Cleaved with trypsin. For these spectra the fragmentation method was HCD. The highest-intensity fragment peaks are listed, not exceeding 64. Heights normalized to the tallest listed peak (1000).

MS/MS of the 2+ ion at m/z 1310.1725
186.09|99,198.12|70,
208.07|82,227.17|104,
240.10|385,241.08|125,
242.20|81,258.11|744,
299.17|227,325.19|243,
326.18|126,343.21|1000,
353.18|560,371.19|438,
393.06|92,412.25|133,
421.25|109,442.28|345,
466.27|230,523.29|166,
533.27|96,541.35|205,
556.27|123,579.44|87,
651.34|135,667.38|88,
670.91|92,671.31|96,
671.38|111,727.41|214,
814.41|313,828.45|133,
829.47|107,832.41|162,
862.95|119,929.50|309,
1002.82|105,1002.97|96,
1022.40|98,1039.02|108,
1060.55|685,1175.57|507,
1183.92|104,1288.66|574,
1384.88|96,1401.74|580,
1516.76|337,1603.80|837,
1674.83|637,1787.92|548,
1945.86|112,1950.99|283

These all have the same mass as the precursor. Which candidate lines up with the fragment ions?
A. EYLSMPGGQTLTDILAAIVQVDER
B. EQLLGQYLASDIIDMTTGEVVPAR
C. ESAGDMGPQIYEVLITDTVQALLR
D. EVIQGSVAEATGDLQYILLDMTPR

Choice B, EQLLGQYLASDIIDMTTGEVVPAR.

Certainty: 99%
What each peak is: y3 = 343.21; y4 = 442.28; y5 = 541.35; y7 = 727.41; y8 = 828.45; y9 = 929.50; y10 = 1060.55; y11 = 1175.57; y12 = 1288.66; y13 = 1401.74; y14 = 1516.76; y15 = 1603.80; y16 = 1674.83; y17 = 1787.92; y18 = 1950.99; b2 = 258.11; b3 = 371.19; b7 = 832.41; y3-NH3 = 326.18; b2-H2O = 240.10; b2-NH3 = 241.08; b3-H2O = 353.18; b4-H2O = 466.27; b5-H2O = 523.29; b6-H2O = 651.34; b7-H2O = 814.41; int. GQ = 186.09; int. LL = 227.17; int. LGQ = 299.17; int. QLLG = 412.25